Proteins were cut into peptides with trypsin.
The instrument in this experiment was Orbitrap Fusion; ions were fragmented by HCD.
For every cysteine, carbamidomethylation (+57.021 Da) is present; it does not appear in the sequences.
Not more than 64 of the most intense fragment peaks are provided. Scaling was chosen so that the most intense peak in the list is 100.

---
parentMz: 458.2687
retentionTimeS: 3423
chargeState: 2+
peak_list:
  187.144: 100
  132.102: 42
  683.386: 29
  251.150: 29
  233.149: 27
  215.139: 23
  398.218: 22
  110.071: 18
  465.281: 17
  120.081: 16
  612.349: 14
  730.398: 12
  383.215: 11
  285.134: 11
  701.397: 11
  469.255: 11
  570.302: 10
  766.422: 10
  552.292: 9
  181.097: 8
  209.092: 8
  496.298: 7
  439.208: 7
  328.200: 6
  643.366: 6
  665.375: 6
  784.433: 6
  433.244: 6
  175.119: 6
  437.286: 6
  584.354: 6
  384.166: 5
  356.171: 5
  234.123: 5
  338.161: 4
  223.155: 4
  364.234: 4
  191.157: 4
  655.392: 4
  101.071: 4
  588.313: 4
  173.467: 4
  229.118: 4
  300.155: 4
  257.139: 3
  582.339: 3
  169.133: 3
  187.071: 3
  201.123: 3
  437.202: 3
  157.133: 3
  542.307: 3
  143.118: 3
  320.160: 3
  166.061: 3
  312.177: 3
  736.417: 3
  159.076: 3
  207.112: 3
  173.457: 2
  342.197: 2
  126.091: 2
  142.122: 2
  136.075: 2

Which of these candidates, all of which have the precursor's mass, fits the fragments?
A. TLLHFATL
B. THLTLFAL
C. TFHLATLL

Candidate A. Matched fragment ions of the b and y series: 10 for A, 2 for B and 3 for C.

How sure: 99%
Peaks accounted for:
- y1, 132.102
- y2, 233.149
- y5, 588.313
- y6, 701.397
- b2, 215.139
- b4, 465.281
- b5, 612.349
- b6, 683.386
- b6 2+, 342.197
- b7, 784.433
- y4-H2O, 433.244
- y5-H2O, 570.302
- b6-H2O, 665.375
- b7-H2O, 766.422
- a2, 187.144
- a4, 437.286
- a5, 584.354
- a6, 655.392
- LH-CO internal, 223.155
- LH internal, 251.150
- HF-CO internal, 257.139
- HF internal, 285.134
- FAT internal, 320.160
- HFA internal, 356.171
- LLH internal, 364.234
- LHF internal, 398.218
- LHFA internal, 469.255
- immonium H, 110.071
- immonium F, 120.081